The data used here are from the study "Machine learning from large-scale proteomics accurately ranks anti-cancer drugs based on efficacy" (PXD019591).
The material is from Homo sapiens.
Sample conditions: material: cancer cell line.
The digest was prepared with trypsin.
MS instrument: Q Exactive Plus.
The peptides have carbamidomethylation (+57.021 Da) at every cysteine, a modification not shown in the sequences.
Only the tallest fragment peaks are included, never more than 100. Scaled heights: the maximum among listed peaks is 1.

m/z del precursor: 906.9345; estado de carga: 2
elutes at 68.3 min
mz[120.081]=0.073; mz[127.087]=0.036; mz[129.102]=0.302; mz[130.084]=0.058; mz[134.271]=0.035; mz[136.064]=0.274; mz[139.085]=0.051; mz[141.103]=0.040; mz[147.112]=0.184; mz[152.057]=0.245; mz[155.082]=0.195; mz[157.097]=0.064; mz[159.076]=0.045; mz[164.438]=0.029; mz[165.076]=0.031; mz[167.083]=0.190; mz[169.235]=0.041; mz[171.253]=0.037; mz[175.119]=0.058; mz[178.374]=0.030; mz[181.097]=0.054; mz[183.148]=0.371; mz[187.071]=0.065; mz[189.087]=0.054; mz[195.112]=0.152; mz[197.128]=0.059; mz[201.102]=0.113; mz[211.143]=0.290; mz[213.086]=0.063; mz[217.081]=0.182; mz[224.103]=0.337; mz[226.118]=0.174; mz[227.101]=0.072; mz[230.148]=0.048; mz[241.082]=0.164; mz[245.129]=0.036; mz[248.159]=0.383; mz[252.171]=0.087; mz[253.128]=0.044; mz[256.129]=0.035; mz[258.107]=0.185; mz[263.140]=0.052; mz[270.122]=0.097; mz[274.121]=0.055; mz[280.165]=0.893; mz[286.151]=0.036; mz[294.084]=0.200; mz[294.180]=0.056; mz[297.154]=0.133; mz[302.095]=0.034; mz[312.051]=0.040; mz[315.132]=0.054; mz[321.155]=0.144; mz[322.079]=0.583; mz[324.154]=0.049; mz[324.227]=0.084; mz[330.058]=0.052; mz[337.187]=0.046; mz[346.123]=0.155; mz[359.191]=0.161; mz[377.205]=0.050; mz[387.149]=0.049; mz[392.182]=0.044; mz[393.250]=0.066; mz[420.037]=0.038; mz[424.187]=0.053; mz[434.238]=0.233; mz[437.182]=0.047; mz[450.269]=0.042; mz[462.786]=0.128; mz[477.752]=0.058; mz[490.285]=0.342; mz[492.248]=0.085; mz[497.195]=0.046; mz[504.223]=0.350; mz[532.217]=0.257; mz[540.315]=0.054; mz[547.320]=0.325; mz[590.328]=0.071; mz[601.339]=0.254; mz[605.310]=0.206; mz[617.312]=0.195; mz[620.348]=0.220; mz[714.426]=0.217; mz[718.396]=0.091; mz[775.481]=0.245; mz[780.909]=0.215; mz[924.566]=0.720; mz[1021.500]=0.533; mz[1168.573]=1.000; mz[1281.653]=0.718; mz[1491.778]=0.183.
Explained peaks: y1 +K 147.11 | y2 +T 248.16 | y3 +E 377.21 | y4 +L 490.29 | y5 +D 605.31 | y6 +L 718.40 | y9 +DST 1021.50 | y10 +F 1168.57 | y11 +L 1281.65 | y13 +PL 1491.78 | b2 +PG 155.08 | b3 +S[+79.9663] 322.08 | b5 +PL 532.22 | y1-H2O 129.10 | y1-NH3 130.08 | y2-H2O 230.15 | y3-H2O 359.19 | y14-H3PO4 2+ 780.91 | b3-H3PO4 224.10 | b4-H3PO4 321.16 | b5-H3PO4 434.24 | b6-H3PO4 547.32 | a2 127.09 | a3 294.08 | a5 504.22 | PL-CO internal 183.15 | ST internal 189.09 | PL internal 211.14 | PLL internal 324.23 | F immonium 120.08
Suggested sequence: PGS[+79.9663]PLLFDSTLDLETK (prob. 99%)
PTMs: phosphorylation on S3
Calculated mass: 1811.8594 Da
Matched intensity: 53%
Bond coverage: 11 of 15
Neutral mass: 1811.854 Da